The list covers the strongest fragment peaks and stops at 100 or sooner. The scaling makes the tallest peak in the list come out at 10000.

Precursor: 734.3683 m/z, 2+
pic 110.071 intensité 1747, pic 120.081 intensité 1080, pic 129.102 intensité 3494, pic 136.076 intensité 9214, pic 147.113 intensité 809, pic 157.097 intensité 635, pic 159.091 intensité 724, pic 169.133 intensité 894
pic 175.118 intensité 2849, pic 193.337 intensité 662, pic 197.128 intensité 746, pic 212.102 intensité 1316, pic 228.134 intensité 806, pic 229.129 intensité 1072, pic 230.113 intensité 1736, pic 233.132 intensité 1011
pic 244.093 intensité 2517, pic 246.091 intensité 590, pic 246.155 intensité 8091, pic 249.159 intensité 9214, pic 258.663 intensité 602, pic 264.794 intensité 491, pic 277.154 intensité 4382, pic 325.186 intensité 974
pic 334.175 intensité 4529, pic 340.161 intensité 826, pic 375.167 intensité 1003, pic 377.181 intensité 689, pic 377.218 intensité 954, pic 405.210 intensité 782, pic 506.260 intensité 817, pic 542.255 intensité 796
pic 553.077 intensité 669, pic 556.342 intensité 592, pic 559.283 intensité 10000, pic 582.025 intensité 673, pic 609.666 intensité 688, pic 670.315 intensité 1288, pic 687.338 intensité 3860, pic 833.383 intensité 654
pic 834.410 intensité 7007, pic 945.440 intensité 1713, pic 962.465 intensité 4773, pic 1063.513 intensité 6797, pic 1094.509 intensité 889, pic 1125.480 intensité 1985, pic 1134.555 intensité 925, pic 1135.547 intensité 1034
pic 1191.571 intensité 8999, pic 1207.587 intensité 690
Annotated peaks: [(175.118, "y1"), (246.155, "y2"), (559.283, "y5"), (687.338, "y6"), (834.410, "y7"), (962.465, "y8"), (1063.513, "y9"), (1134.555, "y10"), (1191.571, "y11"), (277.154, "b2"), (334.175, "b3"), (405.210, "b4"), (506.260, "b5"), (229.129, "y2-NH3"), (542.255, "y5-NH3"), (670.315, "y6-NH3"), (945.440, "y8-NH3"), (249.159, "a2"), (377.218, "a4"), (212.102, "int. TQ-H2O"), (230.113, "int. TQ"), (377.181, "int. TQF"), (120.081, "imm F"), (136.076, "imm Y")]
Peptide candidates: {"YLGATQFQPTDAR": 0.99}
Theoretical neutral mass: 1466.7154 Da
Explained intensity: 78%
Cleavages seen: 9 of 12
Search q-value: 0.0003
Precursor neutral mass: 1466.722 Da
Order taken from the database: Y1-L2, P9-D11

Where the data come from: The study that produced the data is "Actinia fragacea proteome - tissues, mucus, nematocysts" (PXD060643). The sample was obtained from Actinia fragacea. Recorded for this sample: material: nematocysts; extract: SDT buffer protein extract, trypsin digest. Enzyme used for proteolysis: trypsin. Acquisition instrument: Q Exactive HF.